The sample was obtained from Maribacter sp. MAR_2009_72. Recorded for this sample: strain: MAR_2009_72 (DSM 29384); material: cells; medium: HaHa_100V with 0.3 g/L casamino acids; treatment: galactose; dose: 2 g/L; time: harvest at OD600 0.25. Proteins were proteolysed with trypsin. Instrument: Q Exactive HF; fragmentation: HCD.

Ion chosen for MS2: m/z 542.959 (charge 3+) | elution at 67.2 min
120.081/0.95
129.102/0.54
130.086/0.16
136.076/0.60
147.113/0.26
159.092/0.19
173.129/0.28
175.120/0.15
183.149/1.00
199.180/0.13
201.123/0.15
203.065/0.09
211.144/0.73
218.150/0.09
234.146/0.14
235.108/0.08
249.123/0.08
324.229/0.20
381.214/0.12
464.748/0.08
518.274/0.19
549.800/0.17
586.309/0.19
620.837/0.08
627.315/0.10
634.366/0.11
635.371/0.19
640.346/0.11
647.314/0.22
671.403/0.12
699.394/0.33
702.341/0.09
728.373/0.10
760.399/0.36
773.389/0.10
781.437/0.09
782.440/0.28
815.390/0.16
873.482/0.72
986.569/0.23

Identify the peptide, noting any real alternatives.
#1 RPNAFLISTFFDAK | 99%

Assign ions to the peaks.
120.081 [imm. F], 129.102 [y1-H2O], 699.394 [b6], 147.113 [y1], 586.309 [b5], 815.390 [y7], 130.086 [y1-NH3], 201.123 [y2-NH3], 671.403 [a6], 627.315 [y5], 218.150 [y2], 464.748 [y8++]

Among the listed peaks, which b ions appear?
b5 and b6.

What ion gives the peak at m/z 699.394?
It is b6 at m/z 699.394: the first 6 residues (RPNAFL), charge 1+.

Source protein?
DUF4835 domain-containing protein (SAMN05192540_3341, A0A1H4T2B1, Maribacter dokdonensis), residues 245 to 258 (shared; other genes: 1).

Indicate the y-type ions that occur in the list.
y1, y2, y5, y7 and y8.